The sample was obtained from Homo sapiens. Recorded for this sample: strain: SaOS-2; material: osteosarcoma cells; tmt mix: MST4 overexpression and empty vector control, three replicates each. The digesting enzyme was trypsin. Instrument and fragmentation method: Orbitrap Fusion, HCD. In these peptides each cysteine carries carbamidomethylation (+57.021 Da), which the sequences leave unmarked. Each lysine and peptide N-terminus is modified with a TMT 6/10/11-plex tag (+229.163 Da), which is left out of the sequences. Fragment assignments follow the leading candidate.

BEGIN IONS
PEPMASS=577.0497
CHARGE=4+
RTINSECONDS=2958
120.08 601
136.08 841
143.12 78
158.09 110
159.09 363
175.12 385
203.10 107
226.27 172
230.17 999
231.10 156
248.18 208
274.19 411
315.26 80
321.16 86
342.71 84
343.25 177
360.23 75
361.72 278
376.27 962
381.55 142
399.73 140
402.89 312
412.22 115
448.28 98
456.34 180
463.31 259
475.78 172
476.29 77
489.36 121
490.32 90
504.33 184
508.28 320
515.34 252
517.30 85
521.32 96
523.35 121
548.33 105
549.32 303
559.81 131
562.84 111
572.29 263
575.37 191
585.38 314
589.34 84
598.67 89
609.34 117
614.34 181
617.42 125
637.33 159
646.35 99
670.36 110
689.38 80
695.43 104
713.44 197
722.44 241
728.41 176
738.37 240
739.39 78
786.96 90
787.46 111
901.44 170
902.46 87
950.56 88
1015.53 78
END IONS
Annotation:
m/z 175.12: y_1
m/z 508.28: y_4
m/z 637.33: y_5
m/z 738.37: y_6
m/z 901.44: y_7
m/z 343.25: b_1
m/z 456.34: b_2
m/z 585.38: b_3
m/z 722.44: b_4
m/z 361.72: b_4++
m/z 950.56: b_6
m/z 475.78: b_6++
m/z 412.22: b_8+++
m/z 646.35: b_9++
m/z 158.09: y_1-NH3
m/z 321.16: y_2-NH3
m/z 315.26: a_1
m/z 136.08: imm. Y
m/z 230.17: tag ion
Interpretation: LLEHVEM[Oxidation]HGLYTEGLYR, probability 99%
Modifications: oxidation on M7
Calculated mass: 2304.1775 Da
Share of listed intensity explained: 39%
Protein: Unconventional myosin-IXb (MYO9B, Q13459)
Residues: 1719-1735
Precursor neutral mass: 2304.170 Da
Order not fixed by the main ion series: V5-E6, M7-H8, G14-Y16